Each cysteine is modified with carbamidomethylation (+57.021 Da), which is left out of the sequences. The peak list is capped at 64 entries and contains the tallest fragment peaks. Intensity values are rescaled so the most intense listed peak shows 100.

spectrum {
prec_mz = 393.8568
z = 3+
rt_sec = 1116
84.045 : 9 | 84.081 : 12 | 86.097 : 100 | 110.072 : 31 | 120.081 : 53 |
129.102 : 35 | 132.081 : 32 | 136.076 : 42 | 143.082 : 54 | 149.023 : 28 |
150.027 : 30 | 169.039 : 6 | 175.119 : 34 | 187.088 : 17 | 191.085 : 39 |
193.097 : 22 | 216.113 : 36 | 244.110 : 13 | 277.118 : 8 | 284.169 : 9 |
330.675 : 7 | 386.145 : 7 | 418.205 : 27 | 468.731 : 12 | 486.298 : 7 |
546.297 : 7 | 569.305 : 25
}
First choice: GWFENKGGER
Estimated confidence: 0.99
Bond coverage: 5 of 9 | From protein: Transcription termination/antitermination protein NusA (nusA, A0A0H3C3M7) | Taxon: Caulobacter vibrioides | Measured neutral mass: 1178.549 Da
Peak annotations: 84.045 is E-H2O immonium; 84.081 is K-NH3 immonium; 120.081 is F immonium; 175.119 is y(1); 216.113 is a(2); 244.110 is b(2); 330.675 is y(6)^2+; 418.205 is y(4); 468.731 is y(8)^2+; 546.297 is y(5)

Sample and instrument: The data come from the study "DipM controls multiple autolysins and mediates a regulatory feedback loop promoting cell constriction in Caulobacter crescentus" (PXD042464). Material from Caulobacter vibrioides was analysed. Conditions of this sample: strain: NA1000 derivative; material: cells; extract: anti-FLAG co-immunoprecipitation after formaldehyde crosslinking. The protease here was trypsin. Data were collected with HCD fragmentation on Q Exactive Plus.